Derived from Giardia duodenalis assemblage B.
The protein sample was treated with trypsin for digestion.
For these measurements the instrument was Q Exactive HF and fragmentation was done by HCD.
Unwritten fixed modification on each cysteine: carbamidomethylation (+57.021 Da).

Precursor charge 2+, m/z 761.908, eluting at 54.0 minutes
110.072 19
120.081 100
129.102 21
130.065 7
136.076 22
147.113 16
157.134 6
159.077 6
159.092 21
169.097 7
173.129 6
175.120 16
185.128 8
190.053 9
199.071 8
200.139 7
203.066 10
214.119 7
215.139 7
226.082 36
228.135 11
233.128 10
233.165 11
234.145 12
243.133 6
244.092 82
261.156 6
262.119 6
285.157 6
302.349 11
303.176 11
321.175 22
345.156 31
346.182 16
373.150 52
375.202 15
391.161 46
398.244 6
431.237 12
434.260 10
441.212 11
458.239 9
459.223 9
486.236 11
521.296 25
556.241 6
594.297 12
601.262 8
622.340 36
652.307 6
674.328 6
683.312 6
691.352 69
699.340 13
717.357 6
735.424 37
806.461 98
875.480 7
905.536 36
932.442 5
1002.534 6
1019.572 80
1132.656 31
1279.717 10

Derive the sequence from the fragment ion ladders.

Neutral precursor mass: 1521.801 Da, from m/z 761.908 at charge 2+.

Beginning at water plus a proton (19.018), read the y ions from the C-terminus:
y1 147.113: +128.095 = K
y2 234.145: +87.032 = S
y3 321.175: +87.030 = S
y4 434.260: +113.085 = L/I
y5 521.296: +87.036 = S
y6 622.340: +101.044 = T
y7 735.424: +113.084 = L/I
y8 806.461: +71.037 = A
y9 905.536: +99.075 = V
y10 1019.572: +114.036 = N
y11 1132.656: +113.084 = L/I
y12 1279.717: +147.061 = F
Delta mass, final y ion to intact peptide (MH+): 243.09 = possibly D + Q, or E + N, or G + W (order not shown)

From a start of one proton (1.007), the b ions read from the N-terminal end:
b2 244.092: +243.085 = possibly D + Q, or E + N, or G + W (order not shown)
b3 391.161: +147.069 = F
b? 717.357: +326.196 = a stretch of undetermined residues
b? 1002.534: +285.177 = a stretch of undetermined residues

Reading, N- to C-terminus: <243.085>FLNVALTSLSSK (unresolved stretches are given as masses). L = Leu or Ile.

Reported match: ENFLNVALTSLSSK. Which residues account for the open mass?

Gap 243.085 -> EN (243.086)
Calculated mass 1521.804 Da; observed 1521.801 Da.

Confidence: high
Peak annotations:
F immonium	120.08
y1-H2O	129.10
y1	147.11
int(AL-CO)	157.13
int(AL)	185.13
int(LN-CO)	200.14
int(NV)	214.12
int(LT)	215.14
b2-H2O	226.08
int(LN)	228.14
y2	234.15
b2	244.09
int(NF)	262.12
int(NVA)	285.16
y3	321.18
b3-H2O	373.15
int(NFL)	375.20
b3	391.16
y4	434.26
b4-H2O	486.24
y5	521.30
b5-NH3	601.26
y6	622.34
b6-H2O	699.34
b6	717.36
y7	735.42
y8	806.46
y9	905.54
b9	1002.53
y10	1019.57
y11	1132.66
y12	1279.72